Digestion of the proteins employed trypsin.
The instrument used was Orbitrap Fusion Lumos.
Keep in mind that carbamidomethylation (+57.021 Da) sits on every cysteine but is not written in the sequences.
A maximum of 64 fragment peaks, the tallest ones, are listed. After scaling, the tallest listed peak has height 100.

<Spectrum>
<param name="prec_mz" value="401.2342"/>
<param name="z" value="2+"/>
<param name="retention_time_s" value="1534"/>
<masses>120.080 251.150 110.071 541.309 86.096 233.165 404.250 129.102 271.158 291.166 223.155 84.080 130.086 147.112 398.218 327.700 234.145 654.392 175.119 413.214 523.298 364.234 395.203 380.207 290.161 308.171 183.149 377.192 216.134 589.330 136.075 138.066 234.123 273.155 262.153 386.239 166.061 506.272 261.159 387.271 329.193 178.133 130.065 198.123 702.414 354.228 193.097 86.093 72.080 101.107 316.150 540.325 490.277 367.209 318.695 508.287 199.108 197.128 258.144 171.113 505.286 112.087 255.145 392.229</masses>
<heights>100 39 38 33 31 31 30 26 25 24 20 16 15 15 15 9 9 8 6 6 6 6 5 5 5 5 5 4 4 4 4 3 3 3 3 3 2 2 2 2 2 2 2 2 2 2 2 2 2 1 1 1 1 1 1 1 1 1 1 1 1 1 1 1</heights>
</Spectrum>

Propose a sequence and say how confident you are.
{"FLHLGSK": "99%"}

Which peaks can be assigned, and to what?
y1 at 147.112; y2 at 234.145; y3 at 291.166; y4 at 404.250; y5 at 541.309; y5(2+) at 271.158; y6 at 654.392; y6(2+) at 327.700; b2 at 261.159; b3 at 398.218; y1-18 at 129.102; y1-17 at 130.086; y2-18 at 216.134; y3-18 at 273.155; y4-18 at 386.239; y5-18 at 523.298; y5-18(2+) at 262.153; y6-18(2+) at 318.695; b3-18 at 380.207; a2 at 233.165; parent-18(2+) at 392.229; int LG at 171.113; int LH-28 at 223.155; int LH at 251.150; int LGS at 258.144; int HLG at 308.171; int LHL at 364.234; int HLGS at 395.203; immonium K-17 at 84.080; immonium L/I at 86.096; immonium K at 101.107; immonium H at 110.071; immonium F at 120.080

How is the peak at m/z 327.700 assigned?
m/z 327.700 is assigned as y6(2+), that is, the last 6 residues (LHLGSK), charge 2+.